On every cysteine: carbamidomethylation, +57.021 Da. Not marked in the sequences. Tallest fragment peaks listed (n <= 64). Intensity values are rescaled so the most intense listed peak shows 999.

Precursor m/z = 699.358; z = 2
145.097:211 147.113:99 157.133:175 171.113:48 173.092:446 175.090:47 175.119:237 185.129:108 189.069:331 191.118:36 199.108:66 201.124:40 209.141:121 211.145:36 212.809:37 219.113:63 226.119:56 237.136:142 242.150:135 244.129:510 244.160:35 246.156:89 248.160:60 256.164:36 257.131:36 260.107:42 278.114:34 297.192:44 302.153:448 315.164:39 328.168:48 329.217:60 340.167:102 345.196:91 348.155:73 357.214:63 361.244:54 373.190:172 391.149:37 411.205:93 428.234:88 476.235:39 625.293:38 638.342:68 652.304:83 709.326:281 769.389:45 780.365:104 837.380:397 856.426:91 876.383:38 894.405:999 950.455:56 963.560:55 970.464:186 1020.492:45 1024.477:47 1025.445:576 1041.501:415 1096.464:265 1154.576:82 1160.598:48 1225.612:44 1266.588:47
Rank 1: TAAIANSMNYLTK (99%)
Mods: none | Monoisotopic mass: 1396.7021 Da | Bond coverage: 10 of 12 | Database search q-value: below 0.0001 | Observed mass: 1396.701 Da | Residues the ladder does not order: T1-A2, N9-Y10
Annotated peaks:
- 147.113: y1
- 248.160: y2
- 361.244: y3
- 638.342: y5
- 769.389: y6
- 856.426: y7
- 970.464: y8
- 1041.501: y9
- 1154.576: y10
- 1225.612: y11
- 173.092: b2
- 244.129: b3
- 357.214: b4
- 1024.477: y9-NH3
- 226.119: b3-H2O
- 145.097: a2
- 329.217: a4
- 256.164: int AAI

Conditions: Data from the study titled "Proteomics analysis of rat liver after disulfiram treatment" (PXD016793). Sample from Rattus norvegicus. Sample details: strain: Sprague-Dawley; material: liver; treatment: none (standard diet alone); dose: 0 mg/kg body weight; medium: standard diet; time: 12 weeks. The enzyme used for digestion was trypsin. Spectra were acquired by HCD fragmentation; the instrument was Q Exactive.